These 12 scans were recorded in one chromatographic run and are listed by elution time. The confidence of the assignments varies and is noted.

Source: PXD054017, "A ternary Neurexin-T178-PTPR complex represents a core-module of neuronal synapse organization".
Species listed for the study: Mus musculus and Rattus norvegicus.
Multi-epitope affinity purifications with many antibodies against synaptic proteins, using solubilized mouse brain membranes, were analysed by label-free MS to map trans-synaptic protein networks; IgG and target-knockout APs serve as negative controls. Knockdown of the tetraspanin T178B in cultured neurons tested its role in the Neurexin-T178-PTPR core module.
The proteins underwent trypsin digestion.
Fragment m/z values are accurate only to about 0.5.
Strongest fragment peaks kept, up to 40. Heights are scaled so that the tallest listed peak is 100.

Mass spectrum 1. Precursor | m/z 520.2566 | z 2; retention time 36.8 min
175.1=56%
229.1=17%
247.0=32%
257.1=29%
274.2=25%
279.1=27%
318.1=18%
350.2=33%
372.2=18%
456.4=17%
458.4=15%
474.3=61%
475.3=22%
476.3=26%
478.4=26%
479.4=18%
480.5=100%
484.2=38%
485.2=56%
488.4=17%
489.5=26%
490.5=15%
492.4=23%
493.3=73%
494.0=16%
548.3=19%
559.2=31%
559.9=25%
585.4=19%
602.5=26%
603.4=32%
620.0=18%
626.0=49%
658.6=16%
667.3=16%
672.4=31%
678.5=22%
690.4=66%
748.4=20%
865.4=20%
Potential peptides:
* [Formyl]-SYASETVVR - 0.80
* S[Formyl]YASETVVR - 0.05
Localization is not certain.
Species: Mus musculus
Peak labels for the leading candidate:
175.1=56% <y1>
229.1=17% <?>
247.0=32% <?>
257.1=29% <y2-NH3>
274.2=25% <y2>
279.1=27% <b2>
318.1=18% <?>
350.2=33% <b3>
372.2=18% <?>
456.4=17% <?>
458.4=15% <?>
474.3=61% <y4>
475.3=22% <y4 13C>
476.3=26% <?>
478.4=26% <?>
479.4=18% <?>
480.5=100% <?>
484.2=38% <?>
485.2=56% <?>
488.4=17% <?>
489.5=26% <?>
490.5=15% <?>
492.4=23% <?>
493.3=73% <?>
494.0=16% <?>
548.3=19% <b5-H2O>
559.2=31% <?>
559.9=25% <?>
585.4=19% <?>
602.5=26% <?>
603.4=32% <y5>
620.0=18% <?>
626.0=49% <?>
658.6=16% <?>
667.3=16% <b6>
672.4=31% <?>
678.5=22% <?>
690.4=66% <y6>
748.4=20% <b7-H2O>
865.4=20% <b8>

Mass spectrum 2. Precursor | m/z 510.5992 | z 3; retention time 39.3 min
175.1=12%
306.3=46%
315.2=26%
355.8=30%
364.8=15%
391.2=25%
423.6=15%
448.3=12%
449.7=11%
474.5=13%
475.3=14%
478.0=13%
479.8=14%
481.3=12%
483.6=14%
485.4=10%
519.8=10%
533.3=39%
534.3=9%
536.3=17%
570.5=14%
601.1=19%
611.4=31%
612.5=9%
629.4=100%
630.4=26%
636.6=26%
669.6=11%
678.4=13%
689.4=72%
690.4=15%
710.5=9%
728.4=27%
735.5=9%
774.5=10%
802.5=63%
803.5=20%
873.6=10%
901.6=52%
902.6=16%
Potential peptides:
* [Formyl]-RFSNVGLVHTSER - 0.75
* RFS[Formyl]NVGLVHTSER - 0.05
Localization is not certain.
Peak labels for the leading candidate:
175.1=12% <y1>
306.3=46% <?>
315.2=26% <b2-NH3 or y5^2>
355.8=30% <y6-H2O^2>
364.8=15% <y6^2>
391.2=25% <y3>
423.6=15% <?>
448.3=12% <?>
449.7=11% <y8^2 or y12^3>
474.5=13% <?>
475.3=14% <y4-NH3>
478.0=13% <?>
479.8=14% <?>
481.3=12% <?>
483.6=14% <?>
485.4=10% <?>
519.8=10% <b9^2>
533.3=39% <b4>
534.3=9% <b4 13C>
536.3=17% <?>
570.5=14% <b10^2>
601.1=19% <?>
611.4=31% <y5-H2O>
612.5=9% <y5-H2O 13C>
629.4=100% <y5>
630.4=26% <y5 13C>
636.6=26% <?>
669.6=11% <b12-H2O^2>
678.4=13% <b12^2>
689.4=72% <b6>
690.4=15% <b6 13C>
710.5=9% <y6-H2O>
728.4=27% <y6>
735.5=9% <?>
774.5=10% <?>
802.5=63% <b7>
803.5=20% <b7 13C>
873.6=10% <?>
901.6=52% <b8>
902.6=16% <b8 13C>

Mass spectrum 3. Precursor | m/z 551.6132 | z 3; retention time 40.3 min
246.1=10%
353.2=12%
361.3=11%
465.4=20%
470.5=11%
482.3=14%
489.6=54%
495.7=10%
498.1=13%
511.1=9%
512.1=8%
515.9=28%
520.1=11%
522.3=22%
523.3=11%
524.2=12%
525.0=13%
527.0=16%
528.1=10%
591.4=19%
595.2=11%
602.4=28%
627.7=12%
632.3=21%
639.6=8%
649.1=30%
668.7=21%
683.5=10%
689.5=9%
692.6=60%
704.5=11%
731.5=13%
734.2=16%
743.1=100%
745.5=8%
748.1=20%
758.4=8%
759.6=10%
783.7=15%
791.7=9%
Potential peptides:
* APTSDEIH[Carbamidomethyl]ITVGEAR - 0.50
* APTSDEIHITVGE[Carbamidomethyl]AR - 0.15
* APTSDE[Carbamidomethyl]IHITVGEAR - 0.05
Localization is not certain.
Peak labels for the leading candidate:
246.1=10% <y2>
353.2=12% <?>
361.3=11% <?>
465.4=20% <?>
470.5=11% <y8^2>
482.3=14% <?>
489.6=54% <?>
495.7=10% <?>
498.1=13% <?>
511.1=9% <?>
512.1=8% <?>
515.9=28% <?>
520.1=11% <?>
522.3=22% <?>
523.3=11% <?>
524.2=12% <?>
525.0=13% <?>
527.0=16% <y9^2>
528.1=10% <?>
591.4=19% <y10^2>
595.2=11% <?>
602.4=28% <?>
627.7=12% <?>
632.3=21% <y6>
639.6=8% <?>
649.1=30% <y11^2>
668.7=21% <?>
683.5=10% <?>
689.5=9% <?>
692.6=60% <y12^2>
704.5=11% <b13^2>
731.5=13% <?>
734.2=16% <?>
743.1=100% <y13^2>
745.5=8% <y7>
748.1=20% <?>
758.4=8% <?>
759.6=10% <?>
783.7=15% <?>
791.7=9% <y14^2>

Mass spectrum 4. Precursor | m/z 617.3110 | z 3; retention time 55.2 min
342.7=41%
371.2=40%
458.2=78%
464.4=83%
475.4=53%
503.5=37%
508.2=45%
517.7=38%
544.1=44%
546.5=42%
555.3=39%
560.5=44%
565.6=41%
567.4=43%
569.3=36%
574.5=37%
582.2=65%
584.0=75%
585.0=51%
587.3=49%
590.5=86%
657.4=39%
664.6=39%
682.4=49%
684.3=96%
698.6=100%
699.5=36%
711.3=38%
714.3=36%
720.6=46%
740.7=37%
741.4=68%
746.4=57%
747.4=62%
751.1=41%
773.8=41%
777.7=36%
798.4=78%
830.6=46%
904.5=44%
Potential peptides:
* [Formyl]-RPLLSSPSWGGPEPEGR - 0.35
Peak labels:
342.7=41% <?>
371.2=40% <?>
458.2=78% <y4>
464.4=83% <?>
475.4=53% <?>
503.5=37% <?>
508.2=45% <b4>
517.7=38% <?>
544.1=44% <?>
546.5=42% <?>
555.3=39% <b10^2>
560.5=44% <?>
565.6=41% <?>
567.4=43% <?>
569.3=36% <?>
574.5=37% <?>
582.2=65% <?>
584.0=75% <b11^2>
585.0=51% <?>
587.3=49% <y5>
590.5=86% <?>
657.4=39% <?>
664.6=39% <?>
682.4=49% <b6>
684.3=96% <y6>
698.6=100% <?>
699.5=36% <?>
711.3=38% <?>
714.3=36% <?>
720.6=46% <?>
740.7=37% <?>
741.4=68% <y7>
746.4=57% <?>
747.4=62% <?>
751.1=41% <?>
773.8=41% <?>
777.7=36% <?>
798.4=78% <y8>
830.6=46% <?>
904.5=44% <?>

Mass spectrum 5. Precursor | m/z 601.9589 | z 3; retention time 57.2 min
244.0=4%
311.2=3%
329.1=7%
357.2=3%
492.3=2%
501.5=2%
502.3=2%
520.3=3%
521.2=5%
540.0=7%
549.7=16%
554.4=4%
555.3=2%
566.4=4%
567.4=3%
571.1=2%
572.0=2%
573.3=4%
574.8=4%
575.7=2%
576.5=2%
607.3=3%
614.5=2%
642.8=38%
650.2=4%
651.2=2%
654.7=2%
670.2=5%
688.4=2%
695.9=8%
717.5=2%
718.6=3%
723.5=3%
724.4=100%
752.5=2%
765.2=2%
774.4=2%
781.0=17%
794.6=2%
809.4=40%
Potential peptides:
* GEGLYADPYGLLH[Carbamidomethyl]EGR - 0.50
* GEGLYADPYGLLHE[Carbamidomethyl]GR - 0.25
Localization is not certain.
Peak labels for the leading candidate:
244.0=4% <b3>
311.2=3% <?>
329.1=7% <?>
357.2=3% <b4>
492.3=2% <?>
501.5=2% <y8^2>
502.3=2% <?>
520.3=3% <b5>
521.2=5% <?>
540.0=7% <?>
549.7=16% <y9^2>
554.4=4% <?>
555.3=2% <?>
566.4=4% <?>
567.4=3% <?>
571.1=2% <?>
572.0=2% <?>
573.3=4% <b6-H2O>
574.8=4% <?>
575.7=2% <?>
576.5=2% <?>
607.3=3% <y10^2>
614.5=2% <?>
642.8=38% <y11^2>
650.2=4% <?>
651.2=2% <?>
654.7=2% <?>
670.2=5% <?>
688.4=2% <?>
695.9=8% <?>
717.5=2% <?>
718.6=3% <?>
723.5=3% <?>
724.4=100% <y12^2>
752.5=2% <?>
765.2=2% <?>
774.4=2% <?>
781.0=17% <y13^2>
794.6=2% <?>
809.4=40% <y14^2>

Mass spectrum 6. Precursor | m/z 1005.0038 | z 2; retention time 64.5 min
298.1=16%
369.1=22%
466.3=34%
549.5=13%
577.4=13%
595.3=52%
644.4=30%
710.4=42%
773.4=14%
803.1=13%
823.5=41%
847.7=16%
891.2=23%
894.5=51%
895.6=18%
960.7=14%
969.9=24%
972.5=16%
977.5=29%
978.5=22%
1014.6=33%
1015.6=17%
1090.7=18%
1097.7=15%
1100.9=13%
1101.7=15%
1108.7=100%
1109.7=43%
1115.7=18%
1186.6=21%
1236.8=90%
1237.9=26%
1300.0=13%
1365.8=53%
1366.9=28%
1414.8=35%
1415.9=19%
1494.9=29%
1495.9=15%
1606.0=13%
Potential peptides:
* [Formyl]-SLSAQEEKITALDEFATK - 0.65
* S[Formyl]LSAQEEKITALDEFATK - 0.15
Localization is not certain.
Peak labels for the leading candidate:
298.1=16% <b3-H2O>
369.1=22% <?>
466.3=34% <y4>
549.5=13% <?>
577.4=13% <y5-H2O>
595.3=52% <y5>
644.4=30% <b6>
710.4=42% <y6>
773.4=14% <b7>
803.1=13% <y14-H2O^2>
823.5=41% <y7>
847.7=16% <y15^2>
891.2=23% <y16^2>
894.5=51% <y8>
895.6=18% <y8 13C>
960.7=14% <?>
969.9=24% <?>
972.5=16% <?>
977.5=29% <y9-H2O>
978.5=22% <?>
1014.6=33% <b9>
1015.6=17% <b9 13C>
1090.7=18% <y10-H2O>
1097.7=15% <b10-H2O>
1100.9=13% <?>
1101.7=15% <?>
1108.7=100% <y10>
1109.7=43% <y10 13C>
1115.7=18% <b10>
1186.6=21% <b11>
1236.8=90% <y11>
1237.9=26% <y11 13C>
1300.0=13% <?>
1365.8=53% <y12>
1366.9=28% <y12 13C>
1414.8=35% <b13>
1415.9=19% <b13 13C>
1494.9=29% <y13>
1495.9=15% <y13 13C>
1606.0=13% <?>

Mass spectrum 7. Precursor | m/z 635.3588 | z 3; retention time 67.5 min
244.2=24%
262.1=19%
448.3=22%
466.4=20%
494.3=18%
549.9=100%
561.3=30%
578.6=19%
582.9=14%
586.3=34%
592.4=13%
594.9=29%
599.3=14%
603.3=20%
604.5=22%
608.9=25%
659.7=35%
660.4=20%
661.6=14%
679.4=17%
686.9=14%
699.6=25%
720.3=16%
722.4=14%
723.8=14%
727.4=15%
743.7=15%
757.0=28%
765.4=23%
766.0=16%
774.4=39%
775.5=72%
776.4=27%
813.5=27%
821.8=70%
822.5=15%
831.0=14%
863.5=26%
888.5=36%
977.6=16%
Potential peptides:
* [Formyl]-SLIHLSLANNNLQTLPK - 0.70
* S[Formyl]LIHLSLANNNLQTLPK - 0.05
Localization is not certain.
Peak labels for the leading candidate:
244.2=24% <y2>
262.1=19% <?>
448.3=22% <?>
466.4=20% <?>
494.3=18% <?>
549.9=100% <?>
561.3=30% <?>
578.6=19% <?>
582.9=14% <?>
586.3=34% <y5>
592.4=13% <b5>
594.9=29% <?>
599.3=14% <?>
603.3=20% <b11^2>
604.5=22% <y11-H2O^2>
608.9=25% <?>
659.7=35% <b12^2>
660.4=20% <?>
661.6=14% <?>
679.4=17% <b6>
686.9=14% <?>
699.6=25% <?>
720.3=16% <?>
722.4=14% <?>
723.8=14% <b13^2>
727.4=15% <?>
743.7=15% <?>
757.0=28% <?>
765.4=23% <?>
766.0=16% <?>
774.4=39% <b14^2>
775.5=72% <?>
776.4=27% <?>
813.5=27% <y7>
821.8=70% <?>
822.5=15% <?>
831.0=14% <b15^2>
863.5=26% <b8>
888.5=36% <?>
977.6=16% <b9>

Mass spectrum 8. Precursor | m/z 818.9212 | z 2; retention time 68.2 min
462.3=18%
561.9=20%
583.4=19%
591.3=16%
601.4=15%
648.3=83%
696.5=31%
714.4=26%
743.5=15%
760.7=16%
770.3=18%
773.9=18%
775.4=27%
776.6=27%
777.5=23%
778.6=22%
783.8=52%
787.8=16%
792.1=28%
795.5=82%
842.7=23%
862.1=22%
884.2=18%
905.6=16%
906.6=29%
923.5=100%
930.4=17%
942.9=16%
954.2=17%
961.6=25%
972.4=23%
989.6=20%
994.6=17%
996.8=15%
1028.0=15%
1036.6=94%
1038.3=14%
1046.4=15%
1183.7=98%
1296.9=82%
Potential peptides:
* SPGVLFLQFGEE[Carbamidomethyl]TR - 0.55
* SPGVLFLQFGE[Carbamidomethyl]ETR - 0.15
Localization is not certain.
Peak labels for the leading candidate:
462.3=18% <y3>
561.9=20% <?>
583.4=19% <b6-H2O>
591.3=16% <y4>
601.4=15% <b6>
648.3=83% <y5>
696.5=31% <b7-H2O>
714.4=26% <b7>
743.5=15% <?>
760.7=16% <?>
770.3=18% <?>
773.9=18% <?>
775.4=27% <?>
776.6=27% <?>
777.5=23% <?>
778.6=22% <?>
783.8=52% <?>
787.8=16% <?>
792.1=28% <?>
795.5=82% <y6>
842.7=23% <b8>
862.1=22% <?>
884.2=18% <?>
905.6=16% <?>
906.6=29% <?>
923.5=100% <y7>
930.4=17% <?>
942.9=16% <?>
954.2=17% <?>
961.6=25% <?>
972.4=23% <?>
989.6=20% <b9>
994.6=17% <?>
996.8=15% <?>
1028.0=15% <?>
1036.6=94% <y8>
1038.3=14% <?>
1046.4=15% <?>
1183.7=98% <y9>
1296.9=82% <y10>

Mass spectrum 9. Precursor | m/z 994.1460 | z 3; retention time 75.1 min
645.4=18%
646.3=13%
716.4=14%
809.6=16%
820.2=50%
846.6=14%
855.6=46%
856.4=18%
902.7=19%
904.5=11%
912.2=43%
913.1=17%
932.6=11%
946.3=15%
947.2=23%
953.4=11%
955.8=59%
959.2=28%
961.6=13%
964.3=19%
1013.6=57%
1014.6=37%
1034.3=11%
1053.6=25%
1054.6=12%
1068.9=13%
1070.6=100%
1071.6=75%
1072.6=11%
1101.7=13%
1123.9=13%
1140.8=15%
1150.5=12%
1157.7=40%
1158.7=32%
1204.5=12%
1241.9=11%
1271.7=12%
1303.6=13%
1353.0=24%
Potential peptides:
* MTTFQDSELSGELQAALSGPAEAGAAAVEK isolated at M+1 - 0.40
* MTTFQ[Deamidated]DSELSGELQAALSGPAEAGAAAVEK - 0.10
* MTTFQDSELSGELQ[Deamidated]AALSGPAEAGAAAVEK - 0.05
Peak labels for the leading candidate:
645.4=18% <y7>
646.3=13% <?>
716.4=14% <y8>
809.6=16% <?>
820.2=50% <b15^2>
846.6=14% <b16-H2O^2>
855.6=46% <b16^2>
856.4=18% <?>
902.7=19% <?>
904.5=11% <?>
912.2=43% <b17^2>
913.1=17% <?>
932.6=11% <?>
946.3=15% <?>
947.2=23% <?>
953.4=11% <?>
955.8=59% <b18^2>
959.2=28% <?>
961.6=13% <?>
964.3=19% <y21^2>
1013.6=57% <y11>
1014.6=37% <y11 13C>
1034.3=11% <?>
1053.6=25% <y12-NH3 or b9>
1054.6=12% <?>
1068.9=13% <?>
1070.6=100% <y12>
1071.6=75% <y12 13C>
1072.6=11% <?>
1101.7=13% <?>
1123.9=13% <?>
1140.8=15% <?>
1150.5=12% <?>
1157.7=40% <y13>
1158.7=32% <y13 13C>
1204.5=12% <?>
1241.9=11% <?>
1271.7=12% <?>
1303.6=13% <?>
1353.0=24% <b28^2>

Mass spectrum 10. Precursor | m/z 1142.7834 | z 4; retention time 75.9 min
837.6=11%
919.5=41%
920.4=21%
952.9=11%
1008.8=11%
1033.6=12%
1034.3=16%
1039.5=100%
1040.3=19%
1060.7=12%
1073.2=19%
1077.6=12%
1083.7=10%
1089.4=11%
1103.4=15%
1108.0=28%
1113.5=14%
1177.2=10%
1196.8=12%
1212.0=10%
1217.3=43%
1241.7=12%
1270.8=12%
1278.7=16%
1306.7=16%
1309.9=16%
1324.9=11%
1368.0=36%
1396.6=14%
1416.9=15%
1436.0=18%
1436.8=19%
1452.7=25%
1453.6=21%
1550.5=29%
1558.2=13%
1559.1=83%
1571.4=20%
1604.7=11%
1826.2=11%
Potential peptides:
* LLNQEEGEYYNVPVADADNC[Carbamidomethyl]SLLQKFEAC[Carbamidomethyl]NYPLELYER isolated at M+1 - 0.50
Peak labels:
837.6=11% <?>
919.5=41% <y7>
920.4=21% <y7 13C>
952.9=11% <?>
1008.8=11% <?>
1033.6=12% <?>
1034.3=16% <?>
1039.5=100% <y26^3>
1040.3=19% <?>
1060.7=12% <?>
1073.2=19% <?>
1077.6=12% <?>
1083.7=10% <?>
1089.4=11% <?>
1103.4=15% <?>
1108.0=28% <?>
1113.5=14% <?>
1177.2=10% <?>
1196.8=12% <y9>
1212.0=10% <?>
1217.3=43% <y19^2>
1241.7=12% <?>
1270.8=12% <?>
1278.7=16% <?>
1306.7=16% <?>
1309.9=16% <?>
1324.9=11% <?>
1368.0=36% <?>
1396.6=14% <?>
1416.9=15% <?>
1436.0=18% <?>
1436.8=19% <?>
1452.7=25% <b12>
1453.6=21% <b12 13C>
1550.5=29% <?>
1558.2=13% <y26^2>
1559.1=83% <?>
1571.4=20% <?>
1604.7=11% <?>
1826.2=11% <?>

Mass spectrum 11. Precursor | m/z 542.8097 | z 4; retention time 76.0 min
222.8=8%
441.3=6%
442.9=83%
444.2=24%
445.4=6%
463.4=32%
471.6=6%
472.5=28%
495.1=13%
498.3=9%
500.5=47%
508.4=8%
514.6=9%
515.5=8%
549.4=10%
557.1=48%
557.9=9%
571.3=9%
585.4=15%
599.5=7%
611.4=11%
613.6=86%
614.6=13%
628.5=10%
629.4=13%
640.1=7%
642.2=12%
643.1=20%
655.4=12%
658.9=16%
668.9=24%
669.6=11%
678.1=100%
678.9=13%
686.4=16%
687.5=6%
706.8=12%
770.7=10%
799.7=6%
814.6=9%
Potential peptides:
* [Carbamidomethyl]-GHYTIGKEIIDLVLDRIR - 0.40
* GH[Carbamidomethyl]YTIGKEIIDLVLDRIR - 0.25
Localization is not certain.
Peak labels for the leading candidate:
222.8=8% <y3^2>
441.3=6% <?>
442.9=83% <y7^2>
444.2=24% <y3>
445.4=6% <?>
463.4=32% <?>
471.6=6% <?>
472.5=28% <b8^2>
495.1=13% <y12^3>
498.3=9% <b4-H2O>
500.5=47% <y8^2>
508.4=8% <?>
514.6=9% <?>
515.5=8% <?>
549.4=10% <?>
557.1=48% <y9^2>
557.9=9% <?>
571.3=9% <?>
585.4=15% <b10^2 or y15^3>
599.5=7% <?>
611.4=11% <b5-H2O>
613.6=86% <y10^2>
614.6=13% <?>
628.5=10% <?>
629.4=13% <b5>
640.1=7% <y16^3>
642.2=12% <?>
643.1=20% <b11^2>
655.4=12% <y5-NH3>
658.9=16% <?>
668.9=24% <?>
669.6=11% <?>
678.1=100% <y11^2>
678.9=13% <?>
686.4=16% <b6>
687.5=6% <b6 13C>
706.8=12% <?>
770.7=10% <y13^2>
799.7=6% <?>
814.6=9% <b7>

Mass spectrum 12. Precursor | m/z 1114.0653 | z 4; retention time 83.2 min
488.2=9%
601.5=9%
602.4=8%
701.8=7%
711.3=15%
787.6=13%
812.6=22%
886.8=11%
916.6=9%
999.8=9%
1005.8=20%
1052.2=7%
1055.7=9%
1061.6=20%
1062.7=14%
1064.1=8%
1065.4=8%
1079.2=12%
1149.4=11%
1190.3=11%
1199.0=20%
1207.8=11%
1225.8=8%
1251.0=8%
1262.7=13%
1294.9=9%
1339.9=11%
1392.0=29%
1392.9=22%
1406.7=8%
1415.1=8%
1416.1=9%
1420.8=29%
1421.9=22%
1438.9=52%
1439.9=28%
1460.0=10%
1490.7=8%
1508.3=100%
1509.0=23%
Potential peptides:
* AQFGPHDWLSLSVPPGPSWLLVDSLEPETAYQFSVLAQNR isolated at M+1 - 0.90
Calculated mass: 4451.2226 Da; Matched intensity: 35%; Bonds covered: 8 of 39; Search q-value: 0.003; Species: Mus musculus; Order taken from the database: A1-S12, P14-D23, S24-E26, P27-A30, Q32-F33, S34-V35, L36-R40
Peak labels:
488.2=9% <?>
601.5=9% <y5>
602.4=8% <?>
701.8=7% <?>
711.3=15% <?>
787.6=13% <y7>
812.6=22% <y14^2>
886.8=11% <?>
916.6=9% <y8-H2O>
999.8=9% <?>
1005.8=20% <?>
1052.2=7% <?>
1055.7=9% <?>
1061.6=20% <?>
1062.7=14% <y9>
1064.1=8% <?>
1065.4=8% <?>
1079.2=12% <?>
1149.4=11% <?>
1190.3=11% <?>
1199.0=20% <?>
1207.8=11% <y10-H2O>
1225.8=8% <y10>
1251.0=8% <b23^2>
1262.7=13% <?>
1294.9=9% <?>
1339.9=11% <b12>
1392.0=29% <?>
1392.9=22% <?>
1406.7=8% <?>
1415.1=8% <?>
1416.1=9% <?>
1420.8=29% <b13-H2O>
1421.9=22% <b13-H2O 13C>
1438.9=52% <b13>
1439.9=28% <b13 13C>
1460.0=10% <?>
1490.7=8% <?>
1508.3=100% <?>
1509.0=23% <?>